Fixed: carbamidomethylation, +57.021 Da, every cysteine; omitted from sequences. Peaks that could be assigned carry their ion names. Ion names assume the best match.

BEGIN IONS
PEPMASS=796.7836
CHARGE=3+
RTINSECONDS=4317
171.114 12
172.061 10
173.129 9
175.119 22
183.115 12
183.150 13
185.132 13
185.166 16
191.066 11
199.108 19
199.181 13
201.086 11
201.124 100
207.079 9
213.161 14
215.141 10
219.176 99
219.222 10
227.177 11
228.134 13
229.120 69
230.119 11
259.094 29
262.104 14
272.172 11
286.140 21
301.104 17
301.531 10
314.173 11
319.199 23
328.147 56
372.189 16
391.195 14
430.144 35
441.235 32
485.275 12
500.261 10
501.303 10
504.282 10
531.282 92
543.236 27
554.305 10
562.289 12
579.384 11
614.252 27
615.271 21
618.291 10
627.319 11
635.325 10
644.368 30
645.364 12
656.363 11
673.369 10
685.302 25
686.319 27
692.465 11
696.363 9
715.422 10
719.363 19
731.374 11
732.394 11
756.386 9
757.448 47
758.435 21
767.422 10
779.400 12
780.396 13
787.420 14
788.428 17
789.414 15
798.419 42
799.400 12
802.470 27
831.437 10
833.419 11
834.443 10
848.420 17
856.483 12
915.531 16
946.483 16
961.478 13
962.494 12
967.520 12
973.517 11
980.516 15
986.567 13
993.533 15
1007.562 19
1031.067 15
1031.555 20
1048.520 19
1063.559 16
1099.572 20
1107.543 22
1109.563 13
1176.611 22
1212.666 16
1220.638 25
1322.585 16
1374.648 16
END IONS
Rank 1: no confident match

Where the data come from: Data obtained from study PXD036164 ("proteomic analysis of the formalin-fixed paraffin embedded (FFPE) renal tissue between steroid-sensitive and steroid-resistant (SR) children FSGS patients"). Taxon: Homo sapiens. Recorded for this sample: material: kidney biopsy, formalin-fixed paraffin-embedded; clinical group: focal segmental glomerulosclerosis (children). The proteins underwent trypsin digestion. Instrument: Q Exactive HF (fragmentation by HCD).